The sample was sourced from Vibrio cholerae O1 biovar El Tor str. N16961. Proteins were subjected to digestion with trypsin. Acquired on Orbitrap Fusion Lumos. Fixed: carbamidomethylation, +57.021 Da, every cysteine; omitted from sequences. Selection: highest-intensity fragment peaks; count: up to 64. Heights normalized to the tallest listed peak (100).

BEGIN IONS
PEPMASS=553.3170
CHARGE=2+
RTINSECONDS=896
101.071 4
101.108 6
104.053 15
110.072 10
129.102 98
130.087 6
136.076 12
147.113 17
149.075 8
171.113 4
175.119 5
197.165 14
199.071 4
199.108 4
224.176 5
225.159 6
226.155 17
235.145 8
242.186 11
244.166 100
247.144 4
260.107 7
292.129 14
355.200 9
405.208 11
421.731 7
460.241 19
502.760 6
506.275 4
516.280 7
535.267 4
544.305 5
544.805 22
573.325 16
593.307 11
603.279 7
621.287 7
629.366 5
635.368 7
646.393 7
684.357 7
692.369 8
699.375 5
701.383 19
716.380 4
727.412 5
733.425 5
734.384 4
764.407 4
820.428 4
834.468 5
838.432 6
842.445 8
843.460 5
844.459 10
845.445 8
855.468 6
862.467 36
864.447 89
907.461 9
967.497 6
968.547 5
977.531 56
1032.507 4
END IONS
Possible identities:
1. KLYQISEPK, probability 99%
PTMs: none
Error: +1.4 ppm
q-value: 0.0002
From protein: Periplasmic protein (VC_1322, Q9KSD6)
Location: 62-70
Organism: Vibrio cholerae
Observed mass: 1104.619 Da
Assigned peaks: 101.071 -> Q immonium; 101.108 -> a_1; 129.102 -> y_1-H2O; 130.087 -> y_1-NH3; 136.076 -> Y immonium; 147.113 -> y_1; 224.176 -> b_2-H2O; 225.159 -> b_2-NH3; 226.155 -> y_2-H2O; 242.186 -> b_2; 244.166 -> y_2; 292.129 -> int. YQ; 355.200 -> y_3-H2O; 460.241 -> y_4; 516.280 -> b_4-NH3; 544.805 -> p-NH3++; 573.325 -> y_5; 629.366 -> b_5-NH3; 646.393 -> b_5; 684.357 -> y_6-NH3; 701.383 -> y_6; 733.425 -> b_6; 834.468 -> a_7; 844.459 -> b_7-H2O; 845.445 -> b_7-NH3; 862.467 -> b_7; 864.447 -> y_7; 977.531 -> y_8